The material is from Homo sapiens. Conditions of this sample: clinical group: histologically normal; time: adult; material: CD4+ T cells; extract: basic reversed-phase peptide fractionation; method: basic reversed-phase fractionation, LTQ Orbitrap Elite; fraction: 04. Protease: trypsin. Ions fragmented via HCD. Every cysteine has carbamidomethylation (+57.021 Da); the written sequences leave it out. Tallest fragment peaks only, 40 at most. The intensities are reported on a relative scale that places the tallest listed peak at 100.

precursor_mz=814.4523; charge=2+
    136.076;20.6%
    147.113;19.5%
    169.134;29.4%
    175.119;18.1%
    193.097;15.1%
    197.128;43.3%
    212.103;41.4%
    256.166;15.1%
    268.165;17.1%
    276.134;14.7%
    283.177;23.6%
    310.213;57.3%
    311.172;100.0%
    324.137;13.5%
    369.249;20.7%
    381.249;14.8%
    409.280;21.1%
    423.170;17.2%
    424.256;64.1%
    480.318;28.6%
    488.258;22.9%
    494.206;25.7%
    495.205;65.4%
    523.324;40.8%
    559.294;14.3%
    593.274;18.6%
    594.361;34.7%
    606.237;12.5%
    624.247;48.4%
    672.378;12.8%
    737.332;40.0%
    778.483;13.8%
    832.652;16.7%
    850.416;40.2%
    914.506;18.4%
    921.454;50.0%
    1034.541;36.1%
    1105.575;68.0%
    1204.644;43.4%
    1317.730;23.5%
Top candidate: (+43.01)-APVLVALALIECGMK (firm)
Mods: carbamylation on the N-terminus
Elemental formula: C72H126N18O20S2
Intensity explained: 79%
Species: Homo sapiens
Neutral mass: 1626.890 Da
Order taken from the database: A1-P2, C12-M14
Labelled peaks:
ion	m/z
y1	147.113
PV-CO internal	169.134
PV internal	197.128
b2	212.103
ALA internal	256.166
a3	283.177
PVL internal	310.213
b3	311.172
ALAL internal	369.249
PVLV internal	409.280
b4	424.256
PVLVA internal	480.318
y4	495.205
b5	523.324
b6	594.361
y5-H2O	606.237
y5	624.247
y6	737.332
b8	778.483
y7	850.416
y8	921.454
y9	1034.541
y10	1105.575
y11	1204.644
y12	1317.730